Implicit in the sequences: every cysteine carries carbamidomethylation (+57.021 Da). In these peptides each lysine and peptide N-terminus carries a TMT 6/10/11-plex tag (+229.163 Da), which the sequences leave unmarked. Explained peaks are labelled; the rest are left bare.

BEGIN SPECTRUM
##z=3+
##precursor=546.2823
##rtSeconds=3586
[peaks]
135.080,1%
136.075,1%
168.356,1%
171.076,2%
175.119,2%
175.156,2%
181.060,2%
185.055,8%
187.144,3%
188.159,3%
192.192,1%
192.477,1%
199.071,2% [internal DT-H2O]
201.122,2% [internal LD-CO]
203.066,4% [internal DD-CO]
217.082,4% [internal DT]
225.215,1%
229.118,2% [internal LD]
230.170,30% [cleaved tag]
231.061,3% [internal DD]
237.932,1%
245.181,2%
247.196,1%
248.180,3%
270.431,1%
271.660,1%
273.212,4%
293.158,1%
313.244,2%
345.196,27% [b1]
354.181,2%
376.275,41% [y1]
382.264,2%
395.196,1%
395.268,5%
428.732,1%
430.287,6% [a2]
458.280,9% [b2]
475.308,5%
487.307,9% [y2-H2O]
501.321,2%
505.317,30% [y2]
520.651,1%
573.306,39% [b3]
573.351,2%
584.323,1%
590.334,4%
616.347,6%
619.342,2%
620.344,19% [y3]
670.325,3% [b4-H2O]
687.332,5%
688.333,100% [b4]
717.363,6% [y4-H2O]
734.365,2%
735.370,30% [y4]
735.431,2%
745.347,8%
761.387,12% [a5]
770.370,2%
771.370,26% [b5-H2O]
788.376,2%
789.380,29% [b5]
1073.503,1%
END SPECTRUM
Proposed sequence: N(+0.98)LDDTIDDEK
Probability correct: 99%
Molecular formula: C63[13C]8H115N13[15N]2O28 | Precursor neutral mass: 1635.825 Da | Order taken from the database: none

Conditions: Organism of origin: Homo sapiens. Experimental condition: material: biliary tract cancer cells; strain: KKU-100; time: 30 min; extract: Fe(III)-IMAC phosphopeptide enrichment. Cleavage enzyme: trypsin. The instrument used was Q Exactive.